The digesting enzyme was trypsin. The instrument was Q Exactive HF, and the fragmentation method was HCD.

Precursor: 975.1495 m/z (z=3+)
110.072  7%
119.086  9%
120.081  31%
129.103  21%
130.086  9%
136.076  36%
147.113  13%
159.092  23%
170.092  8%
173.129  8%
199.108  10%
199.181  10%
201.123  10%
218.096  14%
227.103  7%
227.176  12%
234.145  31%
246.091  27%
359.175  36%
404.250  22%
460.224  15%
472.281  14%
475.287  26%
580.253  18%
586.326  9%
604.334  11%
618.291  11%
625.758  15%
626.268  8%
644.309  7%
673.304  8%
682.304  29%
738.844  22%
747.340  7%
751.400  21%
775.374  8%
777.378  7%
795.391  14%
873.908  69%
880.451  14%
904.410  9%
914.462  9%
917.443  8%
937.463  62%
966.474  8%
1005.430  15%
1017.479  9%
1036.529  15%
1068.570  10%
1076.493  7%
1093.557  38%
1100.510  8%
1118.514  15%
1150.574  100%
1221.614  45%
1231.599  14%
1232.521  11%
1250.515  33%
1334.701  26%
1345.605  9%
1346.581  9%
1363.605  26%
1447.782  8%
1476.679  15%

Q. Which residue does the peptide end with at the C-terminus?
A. Lysine, symbol K.

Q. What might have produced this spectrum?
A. NMITGTSQADC[+57.0215]AILIIAGGVGEFEAGISK
Confidence in the match: 90%
Not ruled out: -

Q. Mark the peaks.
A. 147.11 (y1), 234.15 (y2), 404.25 (y4), 475.29 (y5), 604.33 (y6), 751.40 (y7), 880.45 (y8), 937.46 (y9), 1036.53 (y10), 1093.56 (y11), 1150.57 (y12), 1221.61 (y13), 1334.70 (y14), 1447.78 (y15), 246.09 (b2), 359.18 (b3), 460.22 (b4), 618.29 (b6), 904.41 (b9), 1250.52 (b12), 1363.61 (b13), 1476.68 (b14), 129.10 (y1-H2O), 130.09 (y1-NH3), 586.33 (y6-H2O), 1346.58 (b13-NH3), 218.10 (a2), 173.13 (int. IS-CO), 199.18 (int. IL-CO), 201.12 (int. IS), 227.18 (int. IL), 120.08 (imm(F))

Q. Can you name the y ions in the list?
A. y1, y2, y4, y5, y6, y7, y8, y9, y10, y11, y12, y13, y14 and y15.

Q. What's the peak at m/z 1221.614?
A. m/z 1221.614, ion y13, the last 13 residues (AGGVGEFEAGISK), charge 1+.